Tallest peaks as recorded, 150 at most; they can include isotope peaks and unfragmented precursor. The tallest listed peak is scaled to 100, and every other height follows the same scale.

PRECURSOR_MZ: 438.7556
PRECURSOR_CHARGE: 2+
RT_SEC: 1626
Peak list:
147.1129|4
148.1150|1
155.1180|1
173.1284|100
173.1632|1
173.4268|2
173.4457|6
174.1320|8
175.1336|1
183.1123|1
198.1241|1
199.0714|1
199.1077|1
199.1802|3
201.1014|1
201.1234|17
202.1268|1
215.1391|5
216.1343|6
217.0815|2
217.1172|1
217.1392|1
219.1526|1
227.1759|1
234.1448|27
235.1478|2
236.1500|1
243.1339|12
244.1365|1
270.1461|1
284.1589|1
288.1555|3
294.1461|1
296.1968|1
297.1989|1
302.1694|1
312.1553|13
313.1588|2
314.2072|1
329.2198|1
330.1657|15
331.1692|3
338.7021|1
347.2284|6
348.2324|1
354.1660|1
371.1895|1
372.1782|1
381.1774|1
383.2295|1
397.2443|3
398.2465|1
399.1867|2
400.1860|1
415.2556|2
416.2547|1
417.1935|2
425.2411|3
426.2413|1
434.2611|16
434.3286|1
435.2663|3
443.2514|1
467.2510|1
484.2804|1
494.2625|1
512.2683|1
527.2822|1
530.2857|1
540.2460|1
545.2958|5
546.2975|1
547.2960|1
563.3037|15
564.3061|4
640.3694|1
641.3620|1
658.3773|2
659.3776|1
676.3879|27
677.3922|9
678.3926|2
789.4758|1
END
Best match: SLLESISK (99%)
Chemical formula: C38H69N9O14; Calculated mass: 875.4964 Da; From protein: Nicotinate-nucleotide--dimethylbenzimidazole phosphoribosyltransferase (cobT, Q180T6); Position in protein: 2-9; Precursor neutral mass: 875.497 Da
Marked peaks: 173.1284 is a2+ | 676.3879 is y6+ | 234.1448 is y2+ | 201.1234 is b2+ | 434.2611 is y4+ | 330.1657 is internal LES | 563.3037 is y5+ | 312.1553 is internal LES-H2O | 243.1339 is internal LE | 677.3922 is y6+ 13C | 347.2284 is y3+ | 216.1343 is y2-H2O+ | 215.1391 is internal LE-CO | 545.2958 is y5-H2O+ | 147.1129 is y1+ | 564.3061 is y5+ 13C | 199.1802 is internal LL-CO | 435.2663 is y4+ 13C | 288.1555 is internal SIS | 331.1692 is internal LES 13C | 425.2411 is b4-H2O+ | 235.1478 is y2+ 13C | 658.3773 is y6-H2O+ | 415.2556 is a4+ | 217.0815 is internal ES | 313.1588 is internal LES-H2O 13C | 678.3926 is y6+ 13C2 | 443.2514 is b4+ | 202.1268 is b2+ 13C | 244.1365 is internal LE 13C | 546.2975 is y5-H2O+ 13C | 199.0714 is internal ES-H2O | 416.2547 is a4+ 13C | 227.1759 is internal LL | 314.2072 is b3+ | 530.2857 is b5+ | 348.2324 is y3+ 13C | 296.1968 is b3-H2O+ | 512.2683 is b5-H2O+ | 789.4758 is y7+ | 270.1461 is internal SIS-H2O | 329.2198 is y3-H2O+ | 426.2413 is b4-H2O+ 13C | 547.2960 is y5-H2O+ 13C2 | 659.3776 is y6-H2O+ 13C | 217.1172 is y2-NH3+ | 217.1392 is y2-H2O+ 13C | 183.1123 is b2-H2O+ | 236.1500 is y2+ 13C2 | 148.1150 is y1+ 13C

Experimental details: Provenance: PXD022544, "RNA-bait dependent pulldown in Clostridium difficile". Species sampled: Clostridioides difficile 630. Sample conditions: strain: 630; material: cell lysate; extract: RNA-bait pull-down eluate (streptavidin beads). Protease used: trypsin. Mass spectrometer Orbitrap Fusion, fragmentation HCD.